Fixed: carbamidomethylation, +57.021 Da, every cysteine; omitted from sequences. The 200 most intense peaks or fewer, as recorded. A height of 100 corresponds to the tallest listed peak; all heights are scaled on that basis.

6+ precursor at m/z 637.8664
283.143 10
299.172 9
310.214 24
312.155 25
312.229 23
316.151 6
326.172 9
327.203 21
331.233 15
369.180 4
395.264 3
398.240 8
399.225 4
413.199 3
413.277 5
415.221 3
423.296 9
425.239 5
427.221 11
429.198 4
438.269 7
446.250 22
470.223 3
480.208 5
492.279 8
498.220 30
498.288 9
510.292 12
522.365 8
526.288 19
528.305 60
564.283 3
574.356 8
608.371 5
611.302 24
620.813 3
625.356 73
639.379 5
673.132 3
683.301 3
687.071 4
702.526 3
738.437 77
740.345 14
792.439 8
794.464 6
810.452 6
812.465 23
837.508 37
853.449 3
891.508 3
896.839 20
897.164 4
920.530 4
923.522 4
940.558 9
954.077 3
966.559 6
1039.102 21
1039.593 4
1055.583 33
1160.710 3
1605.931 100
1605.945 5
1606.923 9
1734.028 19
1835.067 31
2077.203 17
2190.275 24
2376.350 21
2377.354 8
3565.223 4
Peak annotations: y14 (1605.931), b7 (738.437), b6 (625.356), b5 (528.305), b8 (837.508), y9 (1055.583), y16 (1835.067), internal PDVGE (498.220), internal PDV (312.155), y19 (2190.275), internal PIV (310.214), internal PDVGEI (611.302), b3 (312.229), y7 (812.465), y21 (2376.350), y18 2+ (1039.102), internal VLN (327.203), y15 (1734.028), y18 (2077.203), y3 (331.233), b5-H2O (510.292), internal TDPI (427.221), internal DPI (326.172), y8 (940.558), internal PIVL (423.296), y14 M+1 (1606.923), internal LNA (299.172), y21 M+1 (2377.354), y5 (574.356), internal VLNA (398.240), internal PINL (438.269), internal VTD (316.151), b4 (413.277), internal DPIV (425.239), internal VGEI (399.225), internal GEIE (429.198), y8-NH3 (923.522), internal VVTD (415.221), b4-H2O (395.264)
Rank 1: IVVTDPIVLNAPDVGEIEITKPINLIDKTHKDLAK, secure
Theoretical neutral mass: 3821.1554 Da | Precursor error: -0.2 ppm | Share of listed intensity explained: 79% | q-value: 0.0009 | Neutral mass: 3821.155 Da

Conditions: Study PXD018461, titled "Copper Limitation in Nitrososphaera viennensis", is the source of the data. The material is from Nitrososphaera viennensis EN76. Sample conditions: strain: EN76; material: cells; treatment: copper limitation (TETA chelator); time: 13 days; extract: TRIzol protein extract. The peptides result from digestion with trypsin. The experiment used Q Exactive Plus as its mass spectrometer. Fragment m/z values are singly charged equivalents where a charge could be assigned, and as recorded otherwise.